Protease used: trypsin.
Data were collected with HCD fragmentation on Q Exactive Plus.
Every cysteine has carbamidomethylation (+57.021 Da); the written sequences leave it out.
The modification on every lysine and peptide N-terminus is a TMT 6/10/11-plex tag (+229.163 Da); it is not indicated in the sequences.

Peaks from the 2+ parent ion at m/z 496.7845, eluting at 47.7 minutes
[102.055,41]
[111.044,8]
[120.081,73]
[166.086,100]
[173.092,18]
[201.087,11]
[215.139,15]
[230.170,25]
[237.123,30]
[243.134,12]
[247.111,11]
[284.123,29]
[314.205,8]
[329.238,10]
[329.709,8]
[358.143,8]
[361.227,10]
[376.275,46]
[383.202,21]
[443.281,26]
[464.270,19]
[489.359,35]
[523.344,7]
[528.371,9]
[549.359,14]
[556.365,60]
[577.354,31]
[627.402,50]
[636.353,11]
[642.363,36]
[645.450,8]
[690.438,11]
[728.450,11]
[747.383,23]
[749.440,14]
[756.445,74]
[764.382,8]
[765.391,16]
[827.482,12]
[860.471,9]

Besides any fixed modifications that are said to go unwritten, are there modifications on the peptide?
The answer is no.

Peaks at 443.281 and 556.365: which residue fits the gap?
Here the gap is 113.084, a match for leucine or isoleucine (L/I) with its residue mass of 113.084.

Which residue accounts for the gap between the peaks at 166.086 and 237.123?
Peak-to-peak difference 71.037; matches alanine (A), residue mass 71.037.

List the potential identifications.
VNLAEAF (firm)

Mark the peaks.
102.055 = imm(E), 120.081 = imm(F), 166.086 = y1+, 173.092 = int. AE-CO, 201.087 = int. AE, 230.170 = whole tag, 237.123 = y2+, 329.238 = b1+, 443.281 = b2+, 528.371 = a3+, 556.365 = b3+, 627.402 = b4+, 728.450 = a5+, 756.445 = b5+, 827.482 = b6+

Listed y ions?
y1 and y2.

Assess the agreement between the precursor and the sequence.
The calculated m/z comes out at 496.7843, for an error of +0.3 ppm.

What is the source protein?
Cupin domain-containing protein (DQK91_14155, A0A6P1ZG01), residues 4 to 10.

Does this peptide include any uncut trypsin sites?
No missed cleavages.